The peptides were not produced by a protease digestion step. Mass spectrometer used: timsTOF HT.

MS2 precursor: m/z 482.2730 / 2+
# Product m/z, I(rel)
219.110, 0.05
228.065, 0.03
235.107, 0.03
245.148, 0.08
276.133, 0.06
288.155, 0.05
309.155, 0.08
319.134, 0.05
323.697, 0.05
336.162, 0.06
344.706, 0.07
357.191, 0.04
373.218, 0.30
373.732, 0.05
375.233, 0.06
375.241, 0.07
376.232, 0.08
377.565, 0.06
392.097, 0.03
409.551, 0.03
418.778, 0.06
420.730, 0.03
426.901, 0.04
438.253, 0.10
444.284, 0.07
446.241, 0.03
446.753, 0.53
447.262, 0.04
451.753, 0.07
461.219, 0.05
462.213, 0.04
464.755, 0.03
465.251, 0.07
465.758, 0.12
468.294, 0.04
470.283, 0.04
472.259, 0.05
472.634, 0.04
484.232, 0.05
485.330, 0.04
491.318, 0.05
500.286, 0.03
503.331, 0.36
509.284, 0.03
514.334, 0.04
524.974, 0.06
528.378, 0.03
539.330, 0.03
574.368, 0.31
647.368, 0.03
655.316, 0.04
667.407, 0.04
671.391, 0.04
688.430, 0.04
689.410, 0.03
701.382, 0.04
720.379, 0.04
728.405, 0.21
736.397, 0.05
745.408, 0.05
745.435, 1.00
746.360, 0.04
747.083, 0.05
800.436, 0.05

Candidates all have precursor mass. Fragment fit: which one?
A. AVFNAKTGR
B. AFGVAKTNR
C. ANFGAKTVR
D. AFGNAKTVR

Option D. Matched fragment ions of the b and y series: 1 for A, 7 for B, 5 for C and 10 for D.

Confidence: 99%
Marked peaks:
ion	m/z
y3+	375.233
y4+	503.331
y5+	574.368
y6++	344.706
y7+	745.435
y7++	373.218
y8++	446.753
b2+	219.110
b3+	276.133
b5+	461.219
y6-NH3+	671.391
y7-NH3+	728.405